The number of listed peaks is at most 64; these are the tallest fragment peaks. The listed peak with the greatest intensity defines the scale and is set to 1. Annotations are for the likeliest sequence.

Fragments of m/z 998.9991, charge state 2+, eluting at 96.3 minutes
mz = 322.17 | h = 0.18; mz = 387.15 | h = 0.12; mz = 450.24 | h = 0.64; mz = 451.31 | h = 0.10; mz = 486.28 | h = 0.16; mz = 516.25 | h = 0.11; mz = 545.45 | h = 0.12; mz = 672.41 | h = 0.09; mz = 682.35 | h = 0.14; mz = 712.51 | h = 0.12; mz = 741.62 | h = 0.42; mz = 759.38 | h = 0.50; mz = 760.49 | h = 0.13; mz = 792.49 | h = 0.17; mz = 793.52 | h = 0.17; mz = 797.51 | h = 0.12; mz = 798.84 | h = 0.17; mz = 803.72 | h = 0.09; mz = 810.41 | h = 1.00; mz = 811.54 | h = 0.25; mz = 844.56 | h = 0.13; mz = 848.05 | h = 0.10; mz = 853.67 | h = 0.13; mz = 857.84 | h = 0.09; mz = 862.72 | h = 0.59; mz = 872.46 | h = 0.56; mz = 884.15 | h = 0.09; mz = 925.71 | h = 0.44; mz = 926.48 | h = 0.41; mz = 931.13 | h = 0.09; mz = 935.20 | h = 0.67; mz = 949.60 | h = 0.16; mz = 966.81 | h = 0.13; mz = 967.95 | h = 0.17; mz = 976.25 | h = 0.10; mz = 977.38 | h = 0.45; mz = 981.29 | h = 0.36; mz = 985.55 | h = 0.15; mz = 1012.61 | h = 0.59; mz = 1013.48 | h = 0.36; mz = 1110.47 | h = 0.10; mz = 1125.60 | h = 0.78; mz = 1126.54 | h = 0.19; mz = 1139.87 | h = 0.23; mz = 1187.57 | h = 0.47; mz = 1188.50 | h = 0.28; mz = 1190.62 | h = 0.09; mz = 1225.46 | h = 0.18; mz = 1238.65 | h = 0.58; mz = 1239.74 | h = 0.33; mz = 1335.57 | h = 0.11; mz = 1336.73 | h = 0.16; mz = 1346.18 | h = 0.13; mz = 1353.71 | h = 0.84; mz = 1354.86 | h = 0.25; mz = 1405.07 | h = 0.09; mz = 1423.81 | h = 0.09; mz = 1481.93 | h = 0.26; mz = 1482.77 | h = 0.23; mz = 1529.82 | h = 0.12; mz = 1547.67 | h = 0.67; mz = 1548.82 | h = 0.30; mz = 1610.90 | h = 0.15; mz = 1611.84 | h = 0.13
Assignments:
b3	387.15
y3	450.24
y3+i	451.31
b4	516.25
y13(2+)	741.62
b6	759.38
b6+i	760.49
y7-H2O	792.49
y7	810.41
y7+i	811.54
a7	844.56
b15(2+)	848.05
y15(2+)	862.72
b7	872.46
b8	985.55
y9	1012.61
y9+i	1013.48
y10	1125.60
y10+i	1126.54
b10	1187.57
b10+i	1188.50
y11	1238.65
y11+i	1239.74
y12-NH3	1336.73
y12	1353.71
y12+i	1354.86
y13	1481.93
y13+i	1482.77
b14-H2O	1529.82
b14	1547.67
b14+i	1548.82
y14	1610.90
y14+i	1611.84
Rank 1: [+57.0215]-TDLEKDIISDTSGDFRK, probability 0.65; TD[+57.0215]LEKDIISDTSGDFRK, probability 0.10; none of these, probability 0.25
The site of the modification is ambiguous.
Observed mass: 1995.984 Da

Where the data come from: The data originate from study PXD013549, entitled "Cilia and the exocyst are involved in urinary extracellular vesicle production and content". Species: Canis lupus familiaris. Conditions of this sample: strain: MDCK; material: extracellular vesicles from conditioned medium; medium: MEM with 5% exosome-depleted FBS; extract: ultracentrifugation pellet, tryptic digest. The protease here was trypsin. What were the spectra measured on? LTQ Orbitrap Elite. Fragment masses are of low resolution, good to about 0.5 m/z.